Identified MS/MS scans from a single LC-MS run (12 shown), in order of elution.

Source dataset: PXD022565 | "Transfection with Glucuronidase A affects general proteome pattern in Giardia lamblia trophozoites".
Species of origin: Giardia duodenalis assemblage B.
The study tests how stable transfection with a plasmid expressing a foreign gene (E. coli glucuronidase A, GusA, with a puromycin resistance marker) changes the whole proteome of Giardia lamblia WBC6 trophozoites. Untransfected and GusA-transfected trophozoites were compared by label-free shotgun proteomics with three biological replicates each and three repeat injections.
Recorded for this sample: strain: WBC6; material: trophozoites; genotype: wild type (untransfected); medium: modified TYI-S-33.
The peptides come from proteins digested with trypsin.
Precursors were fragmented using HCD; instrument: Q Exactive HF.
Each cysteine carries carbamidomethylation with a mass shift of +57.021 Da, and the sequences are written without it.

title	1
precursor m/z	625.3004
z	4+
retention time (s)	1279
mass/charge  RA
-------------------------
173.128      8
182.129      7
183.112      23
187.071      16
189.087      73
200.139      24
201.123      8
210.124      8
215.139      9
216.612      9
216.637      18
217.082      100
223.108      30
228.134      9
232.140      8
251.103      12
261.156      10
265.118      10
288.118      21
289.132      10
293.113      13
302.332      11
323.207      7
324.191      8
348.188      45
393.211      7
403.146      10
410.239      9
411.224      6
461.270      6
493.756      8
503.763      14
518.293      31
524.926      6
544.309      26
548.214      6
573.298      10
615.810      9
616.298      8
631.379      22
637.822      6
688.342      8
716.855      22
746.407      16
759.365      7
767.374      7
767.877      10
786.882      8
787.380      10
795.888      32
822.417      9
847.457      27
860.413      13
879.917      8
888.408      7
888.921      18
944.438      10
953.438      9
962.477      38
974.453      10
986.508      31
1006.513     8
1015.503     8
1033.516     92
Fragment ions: y_3 +GGK (261.156), y_4 +S (348.188), y_6 +PV (544.309), y_10 (986.508), y_10^2 (493.756), y_12^2 +CK (637.822), y_13^2 +T (688.342), y_14^2 +G (716.855), y_15^2 +T (767.374), y_16^2 +G (795.888), y_17^2 +E (860.413), y_18^2 +G (888.921), y_19^2 +E (953.438), b_2 +QV (228.134), y_16-H2O^2 (786.882), y_16-NH3^2 (787.380), y_18-H2O^2 (879.917), y_19-H2O^2 (944.438), b_2-H2O (210.124), b_3-H2O (323.207), b_3-NH3 (324.191), b_4-H2O (410.239), b_4-NH3 (411.224), b_5-H2O (573.298), b_7-H2O (759.365), b_8-H2O (888.408), a_2 (200.139), int(EGT) (288.118), y_15^2 13C (767.877)
ID: QVLSYEGEGTGTCKPGCKPVSGGK at M+2
Est. probability: 99%

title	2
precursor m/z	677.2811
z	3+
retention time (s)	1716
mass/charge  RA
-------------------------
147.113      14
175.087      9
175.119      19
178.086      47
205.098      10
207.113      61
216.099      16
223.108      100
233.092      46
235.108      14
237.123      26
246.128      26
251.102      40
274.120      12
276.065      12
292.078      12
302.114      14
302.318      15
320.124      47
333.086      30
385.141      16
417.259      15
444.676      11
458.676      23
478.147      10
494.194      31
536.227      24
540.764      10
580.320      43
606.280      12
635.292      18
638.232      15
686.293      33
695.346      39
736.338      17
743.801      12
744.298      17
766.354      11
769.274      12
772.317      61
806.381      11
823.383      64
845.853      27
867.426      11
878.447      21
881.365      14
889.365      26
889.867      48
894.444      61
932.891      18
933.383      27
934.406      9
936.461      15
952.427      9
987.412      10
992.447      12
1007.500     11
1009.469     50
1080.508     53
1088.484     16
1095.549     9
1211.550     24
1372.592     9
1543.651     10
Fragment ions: y_1 +K (147.113), y_3 +NR (417.259), y_4 +Y (580.320), y_5 +D (695.346), y_7 +AQ (894.444), y_8 +D (1009.469), y_9 +A (1080.508), y_9^2 (540.764), y_10 +M (1211.550), y_10^2 (606.280), y_11^2 +C (686.293), y_12^2 +D (743.801), y_13^2 +G (772.317), y_14^2 +F (845.853), y_15^2 +S (889.365), y_16^2 +S (932.891), b_2 +YS (251.102), y_6-NH3 (806.381), y_8-NH3 (992.447), b_2-H2O (233.092), b_3-H2O (320.124), a_2 (223.108), int(FG) (205.098), int(SF-CO) (207.113), int(SF) (235.108), int(DC) (276.065), int(CM) (292.078), int(GDC) (333.086), y_12^2 13C (744.298), y_15^2 13C (889.867)
ID: YSSFGDCMADAQDYNRK at M+2
Est. probability: 99%

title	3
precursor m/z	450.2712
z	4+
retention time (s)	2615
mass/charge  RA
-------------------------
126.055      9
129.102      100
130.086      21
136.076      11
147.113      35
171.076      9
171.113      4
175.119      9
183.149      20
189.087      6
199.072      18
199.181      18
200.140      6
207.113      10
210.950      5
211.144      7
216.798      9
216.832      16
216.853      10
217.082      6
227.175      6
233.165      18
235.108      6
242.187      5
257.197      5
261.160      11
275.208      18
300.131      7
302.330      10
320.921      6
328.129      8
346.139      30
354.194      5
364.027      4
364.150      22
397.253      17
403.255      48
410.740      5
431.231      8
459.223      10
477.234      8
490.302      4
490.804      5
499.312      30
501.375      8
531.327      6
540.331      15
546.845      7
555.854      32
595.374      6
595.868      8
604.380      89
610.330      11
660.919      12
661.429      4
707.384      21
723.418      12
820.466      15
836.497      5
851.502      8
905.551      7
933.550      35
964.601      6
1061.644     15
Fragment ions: y_1 +K (147.113), y_2 +K (275.208), y_4 +LL (501.375), y_8^2 (499.312), y_9^2 +L (555.854), y_10^2 +P (604.380), y_10^3 (403.255), y_11^2 +L (660.919), b_2 +ES (217.082), b_3 +F (364.150), b_4 +L (477.234), y_1-H2O (129.102), y_1-NH3 (130.086), y_2-H2O (257.197), y_8-H2O^2 (490.302), y_9-H2O^2 (546.845), y_10-H2O^2 (595.374), y_10-NH3^2 (595.868), b_2-H2O (199.072), b_3-H2O (346.139), b_4-H2O (459.223), a_2 (189.087), int(LP-CO) (183.149), int(LL-CO) (199.181), int(SF-CO) (207.113), int(LP) (211.144), int(LL) (227.175), int(FL-CO) (233.165), int(SF) (235.108), int(LK) (242.187), int(FL) (261.160), int(PLQRPD) (707.384), y_8-H2O^2 13C (490.804)
ID: ESFLLPLQRPDLLKK at M+1
Est. probability: 99%

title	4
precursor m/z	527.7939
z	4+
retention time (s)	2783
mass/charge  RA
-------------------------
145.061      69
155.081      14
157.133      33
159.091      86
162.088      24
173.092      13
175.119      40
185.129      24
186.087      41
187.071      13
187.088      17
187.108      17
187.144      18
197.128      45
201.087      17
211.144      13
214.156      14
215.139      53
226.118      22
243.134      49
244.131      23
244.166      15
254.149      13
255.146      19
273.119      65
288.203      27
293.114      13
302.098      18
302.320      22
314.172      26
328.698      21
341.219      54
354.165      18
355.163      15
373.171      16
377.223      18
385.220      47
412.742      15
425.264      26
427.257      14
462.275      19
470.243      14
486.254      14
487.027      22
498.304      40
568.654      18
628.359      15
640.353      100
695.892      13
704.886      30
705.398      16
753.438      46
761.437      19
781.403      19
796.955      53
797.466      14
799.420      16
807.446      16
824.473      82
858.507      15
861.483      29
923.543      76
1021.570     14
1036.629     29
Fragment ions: y_1 +R (175.119), y_2 +I (288.203), y_3 +H (425.264), y_5 +NT (640.353), y_6 +L (753.438), y_6^2 (377.223), y_7 +A (824.473), y_7^2 (412.742), y_8 +V (923.543), y_8^2 (462.275), y_9 +I (1036.629), y_11^3 +DK (427.257), y_13^2 +LE (761.437), y_14^2 +A (796.955), y_15^2 +E (861.483), b_2 +SG (145.061), b_3 +Q (273.119), y_4-NH3^2 (255.146), y_7-NH3 (807.446), y_12-H2O^2 (695.892), int(AL-CO) (157.133), int(EA-CO) (173.092), int(AL) (185.129), int(GQ) (186.087), int(EA) (201.087), int(IE-CO) (215.139), int(IE) (243.134), int(DK) (244.131), int(IEA) (314.172), int(EDK-H2O) (355.163), int(EDK) (373.171), int(LEDK) (486.254)
ID: SGQIEALEDKIVALNTHIR at M+1
Est. probability: 99%

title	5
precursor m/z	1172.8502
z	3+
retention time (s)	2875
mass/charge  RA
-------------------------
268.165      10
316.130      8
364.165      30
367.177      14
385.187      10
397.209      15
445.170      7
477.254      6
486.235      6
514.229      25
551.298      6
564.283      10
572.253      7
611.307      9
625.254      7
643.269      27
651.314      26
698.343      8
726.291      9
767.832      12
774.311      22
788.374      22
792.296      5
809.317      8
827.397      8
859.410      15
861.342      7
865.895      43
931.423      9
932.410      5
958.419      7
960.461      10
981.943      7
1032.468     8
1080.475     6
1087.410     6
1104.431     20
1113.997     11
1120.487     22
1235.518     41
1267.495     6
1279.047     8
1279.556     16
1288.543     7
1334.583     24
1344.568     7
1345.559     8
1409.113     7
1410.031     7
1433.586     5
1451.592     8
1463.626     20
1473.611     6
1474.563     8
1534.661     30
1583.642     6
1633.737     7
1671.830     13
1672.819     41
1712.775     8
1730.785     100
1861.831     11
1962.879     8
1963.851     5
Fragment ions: y_3 +CGK (364.165), y_4 +I (477.254), y_5 +S (564.283), y_6 +S (651.314), y_7 +H (788.374), y_8 +A (859.410), y_9 +T (960.461), y_10 +C (1120.487), y_11 +D (1235.518), y_12 +V (1334.583), y_13 +E (1463.626), y_14 +A (1534.661), y_14^2 (767.832), y_15 +V (1633.737), y_16 +P (1730.785), y_16^2 (865.895), y_17 +M (1861.831), y_17^2 (931.423), y_18 +T (1962.879), y_18^2 (981.943), y_19^2 +T (1032.468), y_20^2 +Y (1113.997), y_23^2 +SNE (1279.047), y_24^2 +M (1344.568), y_25^2 +E (1409.113), y_26^2 +E (1473.611), b_6 (698.343), b_7 +E (827.397), b_8 +M (958.419), b_11 +SNE (1288.543), b_12 +Y (1451.592), y_16-H2O (1712.775), b_5-H2O (551.298), b_12-H2O (1433.586), b_17-NH3 (1963.851), int(PVA) (268.165), int(WE) (316.130), int(PTW-H2O) (367.177), int(PTW) (385.187), int(PVAE) (397.209), int(WEE) (445.170), int(PTWE) (514.229), int(PVAEVD) (611.307), int(PTWEE) (643.269), int(PTWEEM) (774.311), y_23^2 13C (1279.556)
ID: LAPTWEEMSNEYTTMPVAEVDCTAHSSICGK at M+2
Est. probability: 99%

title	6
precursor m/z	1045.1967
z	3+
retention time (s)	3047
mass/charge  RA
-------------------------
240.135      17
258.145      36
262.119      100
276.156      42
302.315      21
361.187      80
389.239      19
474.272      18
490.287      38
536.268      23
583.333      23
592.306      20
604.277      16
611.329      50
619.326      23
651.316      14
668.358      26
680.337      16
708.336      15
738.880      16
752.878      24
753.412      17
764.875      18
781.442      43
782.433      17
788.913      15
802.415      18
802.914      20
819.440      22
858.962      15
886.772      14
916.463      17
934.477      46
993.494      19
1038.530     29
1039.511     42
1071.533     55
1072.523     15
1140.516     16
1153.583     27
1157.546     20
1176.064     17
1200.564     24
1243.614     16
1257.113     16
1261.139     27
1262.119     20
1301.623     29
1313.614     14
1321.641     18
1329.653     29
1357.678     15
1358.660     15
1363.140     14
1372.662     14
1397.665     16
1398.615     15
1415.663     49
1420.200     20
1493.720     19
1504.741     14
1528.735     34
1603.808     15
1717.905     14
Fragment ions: y_2 +EK (276.156), y_3 +L (389.239), y_4 +T (490.287), y_5 +E (619.326), y_7 +TV (819.440), y_8 +D (934.477), y_9 +H (1071.533), y_9^2 (536.268), y_10 +E (1200.564), y_11 +T (1301.623), y_11^2 (651.316), y_12 +N (1415.663), y_12^2 (708.336), y_13 +L (1528.735), y_13^2 (764.875), y_20^2 (1176.064), y_22^2 +GI (1261.139), y_23^2 +H (1329.653), b_2 +FN (262.119), b_3 +V (361.187), b_4 +L (474.272), b_5 +H (611.329), b_6 +G (668.358), b_7 +I (781.442), b_10 +KED (1153.583), b_12 +GF (1357.678), b_13 +F (1504.741), b_13^2 (752.878), b_14 +V (1603.808), b_14^2 (802.415), b_15^2 +L (858.962), b_22^2 (1257.113), b_23^2 +E (1321.641), y_2-H2O (258.145), y_8-H2O (916.463), y_12-H2O (1397.665), y_12-NH3 (1398.615), b_24-H2O^2 (1363.140), b_25-NH3^2 (1420.200), a_5 (583.333), prec-H2O^3 (1038.530), b_14^2 13C (802.914)
ID: FNVLHGIKEDGFFVLNTEHDTVETLEK at M+2
Est. probability: 99%

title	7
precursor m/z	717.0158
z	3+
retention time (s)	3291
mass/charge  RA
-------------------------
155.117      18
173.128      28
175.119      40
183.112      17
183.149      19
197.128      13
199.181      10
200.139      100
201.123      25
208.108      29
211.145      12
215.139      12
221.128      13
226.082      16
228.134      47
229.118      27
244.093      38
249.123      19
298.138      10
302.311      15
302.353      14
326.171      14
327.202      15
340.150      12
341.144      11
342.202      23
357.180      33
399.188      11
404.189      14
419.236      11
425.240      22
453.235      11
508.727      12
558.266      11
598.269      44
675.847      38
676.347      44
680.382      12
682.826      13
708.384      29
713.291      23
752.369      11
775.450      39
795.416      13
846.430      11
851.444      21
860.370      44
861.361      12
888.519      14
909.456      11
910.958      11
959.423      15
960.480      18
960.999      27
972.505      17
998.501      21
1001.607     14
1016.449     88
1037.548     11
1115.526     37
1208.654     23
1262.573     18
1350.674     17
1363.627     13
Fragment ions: y_1 +R (175.119), y_4 +GGD (404.189), y_6 +GH (598.269), y_7 +D (713.291), y_8 +F (860.370), y_9 +V (959.423), y_10 +G (1016.449), y_10^2 (508.727), y_11 +V (1115.526), y_11^2 (558.266), y_12 +F (1262.573), y_13 +T (1363.627), b_2 +QD (244.093), b_3 +L (357.180), b_2-H2O (226.082), b_3-NH3 (340.150), b_4-NH3 (453.235), int(DLI) (342.202)
ID: QDLIDSITFVGVFDGHGGDR at M+1
Est. probability: 99%

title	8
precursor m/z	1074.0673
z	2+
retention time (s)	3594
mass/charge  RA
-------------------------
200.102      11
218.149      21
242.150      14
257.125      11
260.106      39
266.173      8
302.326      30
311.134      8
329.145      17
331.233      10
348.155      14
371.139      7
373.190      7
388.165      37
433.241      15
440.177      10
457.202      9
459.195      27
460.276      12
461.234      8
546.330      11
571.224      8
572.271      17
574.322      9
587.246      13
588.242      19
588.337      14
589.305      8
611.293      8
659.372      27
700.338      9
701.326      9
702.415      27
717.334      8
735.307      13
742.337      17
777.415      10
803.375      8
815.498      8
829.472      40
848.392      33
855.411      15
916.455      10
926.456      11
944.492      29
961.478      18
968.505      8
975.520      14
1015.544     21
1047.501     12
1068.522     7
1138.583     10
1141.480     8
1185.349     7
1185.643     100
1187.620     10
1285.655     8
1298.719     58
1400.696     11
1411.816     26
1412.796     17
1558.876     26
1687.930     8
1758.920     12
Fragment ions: y_2 +AK (218.149), y_3 +I (331.233), y_4 +E (460.276), y_5 +Q (588.337), y_6 +A (659.372), y_8 +GL (829.472), y_9 +D (944.492), y_10 +A (1015.544), y_12 +IG (1185.643), y_13 +I (1298.719), y_14 +L (1411.816), y_15 +F (1558.876), y_16 +E (1687.930), b_2 +MQ (260.106), b_3 +Q (388.165), b_4 +A (459.195), b_5 +E (588.242), b_6 +F (735.307), b_7 +L (848.392), b_8 +I (961.478), b_3-NH3 (371.139), b_5-NH3 (571.224), int(QA) (200.102), int(IGA) (242.150), int(QQ) (257.125), int(QAE-H2O) (311.134), int(QAE) (329.145), int(AEF) (348.155), int(QQAE) (457.202)
ID: MQQAEFLIIGADGLAQEIAK at M+1
Est. probability: 99%

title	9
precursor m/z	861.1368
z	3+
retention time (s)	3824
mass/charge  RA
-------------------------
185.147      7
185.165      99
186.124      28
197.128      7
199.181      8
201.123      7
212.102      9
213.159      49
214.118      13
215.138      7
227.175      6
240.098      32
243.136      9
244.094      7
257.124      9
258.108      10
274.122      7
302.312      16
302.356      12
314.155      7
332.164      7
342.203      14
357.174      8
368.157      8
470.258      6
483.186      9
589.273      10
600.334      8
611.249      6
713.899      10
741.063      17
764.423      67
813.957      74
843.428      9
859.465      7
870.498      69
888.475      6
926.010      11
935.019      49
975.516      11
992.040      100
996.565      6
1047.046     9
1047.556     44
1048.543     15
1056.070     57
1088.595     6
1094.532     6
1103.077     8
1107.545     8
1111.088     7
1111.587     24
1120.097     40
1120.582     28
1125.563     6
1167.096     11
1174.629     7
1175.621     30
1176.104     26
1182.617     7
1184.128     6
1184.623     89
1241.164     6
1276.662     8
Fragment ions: y_10^2 (600.334), y_12^2 +NL (713.899), y_13^2 +T (764.423), y_14^2 +V (813.957), y_15^2 +L (870.498), y_16^2 +E (935.019), y_17^2 +N (992.040), y_18^2 +Q (1056.070), y_19^2 +Q (1120.097), y_20^2 +E (1184.623), y_21^2 +I (1241.164), b_2 +VI (213.159), b_3 +E (342.203), b_4 +Q (470.258), y_9-NH3 (996.565), y_16-H2O^2 (926.010), y_18-NH3^2 (1047.556), y_19-H2O^2 (1111.088), y_19-NH3^2 (1111.587), y_20-H2O^2 (1175.621), y_20-NH3^2 (1176.104), a_2 (185.165), int(VT) (201.123), int(IE-CO) (215.138), int(EQ-H2O) (240.098), int(IE) (243.136), int(NE) (244.094), int(QQ) (257.124), int(EQ) (258.108), int(NEL) (357.174)
ID: VIEQQNELVTNLWGIVGELNRR at M+1
Est. probability: 99%

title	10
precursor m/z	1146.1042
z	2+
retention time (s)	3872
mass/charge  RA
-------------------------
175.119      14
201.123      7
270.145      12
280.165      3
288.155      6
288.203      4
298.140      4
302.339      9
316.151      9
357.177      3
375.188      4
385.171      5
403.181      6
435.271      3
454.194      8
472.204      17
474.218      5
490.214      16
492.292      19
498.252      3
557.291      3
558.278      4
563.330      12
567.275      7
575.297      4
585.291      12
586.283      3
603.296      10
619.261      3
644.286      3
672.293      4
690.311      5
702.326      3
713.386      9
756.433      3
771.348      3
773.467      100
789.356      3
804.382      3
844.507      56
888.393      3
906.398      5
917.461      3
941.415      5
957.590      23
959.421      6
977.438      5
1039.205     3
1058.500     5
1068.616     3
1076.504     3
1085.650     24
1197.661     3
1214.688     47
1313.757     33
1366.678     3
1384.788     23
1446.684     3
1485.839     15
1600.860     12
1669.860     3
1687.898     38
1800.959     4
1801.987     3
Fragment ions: y_1 +R (175.119), y_2 +L (288.203), y_3 +F (435.271), y_4 +G (492.292), y_5 +A (563.330), y_7 +PL (773.467), y_8 +A (844.507), y_9 +L (957.590), y_10 +Q (1085.650), y_11 +E (1214.688), y_12 +V (1313.757), y_13 +A (1384.788), y_14 +T (1485.839), y_15 +D (1600.860), y_16 +S (1687.898), y_17 +I (1800.959), b_3 +SSI (288.155), b_4 +S (375.188), b_5 +D (490.214), b_6 +I (603.296), b_9 +SDT (906.398), b_10 +A (977.438), b_11 +V (1076.504), b_14 +EQL (1446.684), y_7-NH3 (756.433), y_10-NH3 (1068.616), y_11-NH3 (1197.661), b_3-H2O (270.145), b_4-H2O (357.177), b_5-H2O (472.204), b_6-H2O (585.291), b_9-H2O (888.393), b_10-H2O (959.421), b_11-H2O (1058.500), int(SI) (201.123), int(ISD-H2O) (298.140), int(ISD) (316.151), int(SISD) (403.181)
ID: SSISDISDTAVEQLAPLAGFLR at M+1
Est. probability: 99%

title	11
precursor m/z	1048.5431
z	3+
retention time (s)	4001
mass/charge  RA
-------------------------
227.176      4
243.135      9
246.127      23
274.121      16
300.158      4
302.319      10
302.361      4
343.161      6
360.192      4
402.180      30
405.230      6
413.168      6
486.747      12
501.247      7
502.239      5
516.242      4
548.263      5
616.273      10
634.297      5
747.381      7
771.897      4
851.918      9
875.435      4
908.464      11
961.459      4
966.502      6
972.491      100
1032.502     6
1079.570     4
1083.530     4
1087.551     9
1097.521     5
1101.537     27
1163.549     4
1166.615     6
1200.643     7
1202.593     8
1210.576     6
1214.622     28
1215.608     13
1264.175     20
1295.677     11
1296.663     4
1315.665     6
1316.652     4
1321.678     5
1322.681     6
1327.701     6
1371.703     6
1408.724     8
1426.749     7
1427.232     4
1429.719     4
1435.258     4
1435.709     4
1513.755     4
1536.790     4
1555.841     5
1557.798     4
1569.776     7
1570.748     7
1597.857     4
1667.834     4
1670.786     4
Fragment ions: y_3 +VMR (405.230), y_5 +ND (634.297), y_6 +I (747.381), y_7 +Q (875.435), y_8 +P (972.491), y_8^2 (486.747), y_9 +E (1101.537), y_10 +L (1214.622), y_11 +L (1327.701), y_21^2 (1264.175), y_22^2 +D (1321.678), y_24^2 +QV (1435.258), b_2 +CL (274.121), b_3 +Q (402.180), b_4 +V (501.247), b_5 +D (616.273), b_9 (1163.549), b_14^2 (851.918), b_15^2 +L (908.464), y_4-H2O (502.239), y_9-H2O (1083.530), y_24-NH3^2 (1426.749), a_2 (246.127), int(IL) (227.176), int(LE) (243.135), int(QVD) (343.161), int(PMYR) (548.263)
ID: CLQVDPMYRPSILELLLEPQINDVMR at M+1
Est. probability: 99%

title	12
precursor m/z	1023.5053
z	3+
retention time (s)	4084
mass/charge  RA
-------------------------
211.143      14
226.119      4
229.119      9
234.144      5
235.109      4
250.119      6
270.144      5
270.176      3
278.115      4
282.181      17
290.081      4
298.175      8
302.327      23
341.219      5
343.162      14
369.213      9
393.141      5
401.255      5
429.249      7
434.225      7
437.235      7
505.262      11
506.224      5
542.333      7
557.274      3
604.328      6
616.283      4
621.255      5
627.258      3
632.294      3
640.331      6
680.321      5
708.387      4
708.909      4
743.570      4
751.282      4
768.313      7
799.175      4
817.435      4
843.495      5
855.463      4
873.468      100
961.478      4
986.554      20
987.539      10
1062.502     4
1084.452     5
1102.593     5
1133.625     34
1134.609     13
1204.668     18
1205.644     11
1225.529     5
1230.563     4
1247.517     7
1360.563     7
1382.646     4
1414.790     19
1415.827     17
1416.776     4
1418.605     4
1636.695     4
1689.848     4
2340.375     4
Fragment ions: y_2 +SK (234.144), y_4 +EA (434.225), y_5 +A (505.262), y_6 +V (604.328), y_9 +PTA (873.468), y_9^2 (437.235), y_10 +L (986.554), y_11 +F (1133.625), y_12 +A (1204.668), y_14 +PL (1414.790), b_2 +DL (229.119), b_3 +N (343.162), b_4 +Y (506.224), b_5 +D (621.255), b_6 +F (768.313), b_9 +STQ (1084.452), b_10 +Y (1247.517), y_9-H2O (855.463), b_6-NH3 (751.282), int(PL) (211.143), int(FS) (235.109), int(NY-CO) (250.119), int(PTA) (270.144), int(NY) (278.115), int(PLA) (282.181), int(SPL) (298.175), int(SPLA) (369.213), int(NYD) (393.141), int(PLAF) (429.249), int(PLAFL) (542.333)
ID: DLNYDFSTQYLGM[Oxidation]SPLAFLPTAVAEASK at M+3
Est. probability: 99%